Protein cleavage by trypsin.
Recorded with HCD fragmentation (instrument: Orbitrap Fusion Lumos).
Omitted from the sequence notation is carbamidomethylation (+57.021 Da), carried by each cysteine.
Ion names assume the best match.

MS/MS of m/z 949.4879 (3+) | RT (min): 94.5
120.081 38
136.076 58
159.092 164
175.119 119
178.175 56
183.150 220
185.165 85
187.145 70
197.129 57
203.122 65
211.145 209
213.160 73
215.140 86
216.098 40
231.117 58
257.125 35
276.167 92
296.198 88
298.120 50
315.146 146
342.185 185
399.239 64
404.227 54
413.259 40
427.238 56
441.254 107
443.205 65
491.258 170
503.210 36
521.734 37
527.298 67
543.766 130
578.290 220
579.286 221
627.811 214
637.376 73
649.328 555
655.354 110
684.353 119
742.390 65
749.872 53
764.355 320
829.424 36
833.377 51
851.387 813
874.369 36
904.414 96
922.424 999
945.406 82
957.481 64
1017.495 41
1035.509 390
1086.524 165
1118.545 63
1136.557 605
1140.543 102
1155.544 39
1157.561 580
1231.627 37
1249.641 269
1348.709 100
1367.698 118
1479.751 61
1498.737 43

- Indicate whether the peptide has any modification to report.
  No, there is none to report.

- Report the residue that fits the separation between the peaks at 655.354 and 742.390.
  A gap of 87.036 fits serine (S), residue mass 87.032.

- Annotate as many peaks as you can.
  y_1: 175.119
y_2: 276.167
y_3: 404.227
y_4: 491.258
y_5: 578.290
y_6: 649.328
y_7: 764.355
y_8: 851.387
y_9: 922.424
y_10: 1035.509
y_11: 1136.557
y_12: 1249.641
y_13: 1348.709
y_14: 1479.751
b_2: 213.160
b_3: 399.239
b_4: 527.298
b_5: 655.354
b_6: 742.390
b_7: 829.424
b_8: 957.481
b_9: 1086.524
b_10: 1157.561
b_12: 1367.698
b_13: 1498.737
y_8-H2O: 833.377
y_9-H2O: 904.414
y_10-H2O: 1017.495
y_11-H2O: 1118.545
y_12-H2O: 1231.627
b_10-NH3: 1140.543
a_2: 185.165
int PI-CO: 183.150
int IT-CO: 187.145
int IT-H2O: 197.129
int MV-CO: 203.122
int PI: 211.145
int IT: 215.140
int QS: 216.098
int MV: 231.117
int QQ: 257.125
int WQ: 315.146
int PIM: 342.185
int PIMV: 441.254
int WQQ: 443.205
imm. W: 159.092

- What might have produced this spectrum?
  LVWQQSSQEAPIMVITLASDASSQTR (0.99)

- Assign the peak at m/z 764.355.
  That's y_7 at m/z 764.355, in other words the last 7 residues (DASSQTR), charge 1+.